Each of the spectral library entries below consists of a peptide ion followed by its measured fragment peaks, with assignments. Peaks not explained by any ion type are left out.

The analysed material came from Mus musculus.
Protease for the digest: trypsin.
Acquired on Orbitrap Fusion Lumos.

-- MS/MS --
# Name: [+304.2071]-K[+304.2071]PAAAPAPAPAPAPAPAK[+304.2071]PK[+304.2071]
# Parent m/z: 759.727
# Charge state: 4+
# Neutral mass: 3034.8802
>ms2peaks
141.102 = 22 [int. PA-CO]
169.096 = 47 [int. PA]
240.134 = 10 [int. PAA]
266.149 = 22 [int. PAP]
305.214 = 15 [tag ion]
311.171 = 4 [int. PAAA]
337.186 = 53 [int. APAP]
408.222 = 4 [int. PAAAP]
451.319 = 11 [y1]
479.261 = 5 [int. PAAAPA]
490.841 = 5 [y3(2+)]
505.276 = 11 [int. PAPAPA]
548.372 = 69 [y2]
601.398 = 14 [int. PAK[+304.2071]]
709.523 = 4 [a1]
737.515 = 61 [b1]
769.487 = 19 [int. PAPAK[+304.2071]]
816.485 = 15 [b12-NH3(2+)]
905.605 = 23 [b3]
948.646 = 7 [a4]
976.642 = 46 [b4]
980.673 = 6 [y3]
1019.682 = 9 [a5]
1047.679 = 100 [b5]
1144.729 = 7 [b6]
1148.762 = 88 [y5]
1187.774 = 13 [a7]
1215.768 = 84 [b7]
1219.795 = 6 [y6]
1316.852 = 68 [y7]
1383.857 = 37 [b9]
1484.942 = 42 [y9]
1551.945 = 9 [b11]
1653.029 = 15 [y11]
1821.121 = 6 [y13]
Estimated probability: 99%

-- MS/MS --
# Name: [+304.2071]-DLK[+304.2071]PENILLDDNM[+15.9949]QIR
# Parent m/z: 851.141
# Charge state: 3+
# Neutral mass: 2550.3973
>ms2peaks
175.119 = 34 [y1]
288.203 = 7 [y2]
305.214 = 37 [tag ion]
341.145 = 8 [int. PEN]
416.261 = 9 [y3]
420.241 = 61 [b1]
533.324 = 25 [b2]
613.341 = 85 [y5-CH4SO]
677.339 = 19 [y5]
728.368 = 70 [y6-CH4SO]
792.367 = 25 [y6]
843.395 = 22 [y7-CH4SO]
937.632 = 12 [a3]
956.479 = 29 [y8-CH4SO]
965.627 = 75 [b3]
1020.473 = 11 [y8]
1057.577 = 9 [y15-H2O(2+)]
1069.562 = 43 [y9-CH4SO]
1133.559 = 9 [y9]
1182.642 = 16 [y10-CH4SO]
1191.721 = 15 [b5]
1296.687 = 20 [y11-CH4SO]
1305.765 = 58 [b6]
1390.853 = 12 [a7]
1418.849 = 43 [b7]
1522.784 = 100 [y13-CH4SO]
1531.933 = 22 [b8]
1586.783 = 20 [y13]
1760.046 = 20 [b10]
1875.077 = 9 [b11]
1955.084 = 15 [y14-CH4SO]
2068.169 = 13 [y15-CH4SO]
2132.166 = 8 [y15]
Estimated probability: 99%

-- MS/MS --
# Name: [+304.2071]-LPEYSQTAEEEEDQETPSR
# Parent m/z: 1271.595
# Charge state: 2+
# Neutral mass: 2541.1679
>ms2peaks
175.118 = 6 [y1]
227.103 = 6 [int. PE]
305.214 = 35 [tag ion]
342.178 = 10 [y3-NH3]
359.204 = 8 [y3]
390.304 = 41 [a1]
418.299 = 100 [b1]
460.252 = 16 [y4]
644.394 = 8 [b3]
700.328 = 5 [y6-NH3]
717.353 = 42 [y6]
807.460 = 6 [b4]
832.386 = 6 [y7]
894.495 = 6 [b5]
961.424 = 9 [y8]
1090.464 = 10 [y9]
1219.512 = 9 [y10]
1419.591 = 8 [y12]
1520.636 = 8 [y13]
1631.664 = 6 [y14-NH3]
1735.737 = 11 [y15]
1898.771 = 8 [y16]
Estimated probability: 99%

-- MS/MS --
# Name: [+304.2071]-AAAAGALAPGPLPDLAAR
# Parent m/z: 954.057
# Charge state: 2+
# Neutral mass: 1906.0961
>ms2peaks
158.091 = 4 [y1-NH3]
175.118 = 26 [y1]
213.086 = 5 [int. PD]
229.129 = 5 [y2-NH3]
246.156 = 4 [y2]
305.214 = 21 [tag ion]
317.192 = 7 [y3]
326.170 = 7 [int. LPD]
348.256 = 20 [a1]
365.217 = 12 [int. PGPL]
376.251 = 62 [b1]
397.207 = 5 [int. PDLA]
419.293 = 6 [a2]
430.276 = 100 [y4]
447.288 = 46 [b2]
468.244 = 4 [int. PDLAA]
490.331 = 5 [a3]
518.324 = 45 [b3]
561.368 = 3 [a4]
577.296 = 8 [int. PGPLPD]
589.362 = 32 [b4]
625.329 = 7 [y6-NH3]
642.355 = 14 [y6]
646.383 = 26 [b5]
689.424 = 8 [a6]
717.419 = 50 [b6]
802.510 = 3 [a7]
830.504 = 42 [b7]
852.488 = 5 [y8]
901.540 = 39 [b8]
909.512 = 7 [y9]
989.540 = 12 [y10-NH3]
1006.564 = 66 [y10]
1077.601 = 17 [y11]
1190.687 = 10 [y12]
1261.721 = 5 [y13]
1318.742 = 16 [y14]
1389.779 = 9 [y15]
1460.818 = 8 [y16]
1531.853 = 7 [y17]
Estimated probability: 99%

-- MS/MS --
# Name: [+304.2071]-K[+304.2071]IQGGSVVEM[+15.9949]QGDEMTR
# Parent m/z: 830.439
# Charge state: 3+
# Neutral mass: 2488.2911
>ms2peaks
175.119 = 41 [y1]
259.140 = 16 [y2-NH3]
276.166 = 9 [y2]
305.214 = 22 [tag ion]
407.207 = 28 [y3]
518.237 = 7 [y4-H2O]
536.249 = 100 [y4]
651.276 = 7 [y5]
708.297 = 27 [y6]
709.520 = 14 [a1]
737.516 = 40 [b1]
819.330 = 13 [y7-NH3]
822.605 = 10 [a2]
836.355 = 22 [y7]
850.600 = 24 [b2]
919.393 = 50 [y8-CH4SO]
978.658 = 23 [b3]
983.390 = 6 [y8]
1035.679 = 6 [b4]
1048.434 = 40 [y9-CH4SO]
1092.701 = 10 [b5]
1112.430 = 10 [y9]
1147.503 = 32 [y10-CH4SO]
1151.743 = 22 [a6]
1179.733 = 58 [b6]
1211.499 = 8 [y10]
1246.571 = 14 [y11-CH4SO]
1250.808 = 26 [a7]
1260.790 = 11 [b7-H2O]
1278.802 = 46 [b7]
1333.599 = 9 [y12-CH4SO]
1349.875 = 9 [a8]
1377.872 = 39 [b8]
1390.622 = 15 [y13-CH4SO]
1447.645 = 47 [y14-CH4SO]
1506.910 = 32 [b9]
1511.637 = 7 [y14]
1575.704 = 23 [y15-CH4SO]
1589.948 = 6 [b10-CH4SO]
1688.786 = 31 [y16-CH4SO]
2196.135 = 10 [b15-H2O]
Estimated probability: 99%